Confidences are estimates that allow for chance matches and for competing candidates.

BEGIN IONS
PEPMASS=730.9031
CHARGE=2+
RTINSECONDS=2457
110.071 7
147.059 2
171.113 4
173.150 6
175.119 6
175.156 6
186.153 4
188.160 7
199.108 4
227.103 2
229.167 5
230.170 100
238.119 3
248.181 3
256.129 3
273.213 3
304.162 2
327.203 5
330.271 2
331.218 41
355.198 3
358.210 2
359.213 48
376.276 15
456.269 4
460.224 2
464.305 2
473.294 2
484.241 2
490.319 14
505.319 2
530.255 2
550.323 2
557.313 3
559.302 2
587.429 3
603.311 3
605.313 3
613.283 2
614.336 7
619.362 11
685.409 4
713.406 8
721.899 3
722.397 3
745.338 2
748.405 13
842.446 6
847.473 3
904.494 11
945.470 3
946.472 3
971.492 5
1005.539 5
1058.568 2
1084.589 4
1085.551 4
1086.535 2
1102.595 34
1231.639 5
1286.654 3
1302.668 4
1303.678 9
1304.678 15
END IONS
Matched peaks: 376.276 [y1+], 490.319 [y2+], 619.362 [y3+], 748.405 [y4+], 847.473 [y5+], 904.494 [y6+], 1005.539 [y7+], 1102.595 [y8+], 359.213 [b1+], 456.269 [b2+], 557.313 [b3+], 614.336 [b4+], 713.406 [b5+], 842.446 [b6+], 971.492 [b7+], 473.294 [y2-NH3+], 1084.589 [y8-H2O+], 331.218 [a1+], 685.409 [a5+], 721.899 [precursor-H2O++], 722.397 [precursor-NH3++], 171.113 [internal PT-CO], 199.108 [internal PT], 238.119 [internal PTG-H2O], 256.129 [internal PTG], 355.198 [internal PTGV], 484.241 [internal PTGVE], 613.283 [internal PTGVEE], 230.170 [cleaved tag]
Ranking: {"[TMT6plex]-EPTGVEENK[TMT6plex]": "99%"}
Calculated monoisotopic mass: 1459.7924 Da | Precursor error: -0.5 ppm | Explained intensity: 73% | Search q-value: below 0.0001 | Organism: Homo sapiens

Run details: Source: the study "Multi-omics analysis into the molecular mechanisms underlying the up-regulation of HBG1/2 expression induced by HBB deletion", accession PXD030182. Sample species: Homo sapiens. Sample conditions: strain: HUDEP2; material: cells; mixed conditions: wild type and HBB knockout. Protease: trypsin. Tandem mass spectra were obtained on LTQ Orbitrap by means of HCD fragmentation.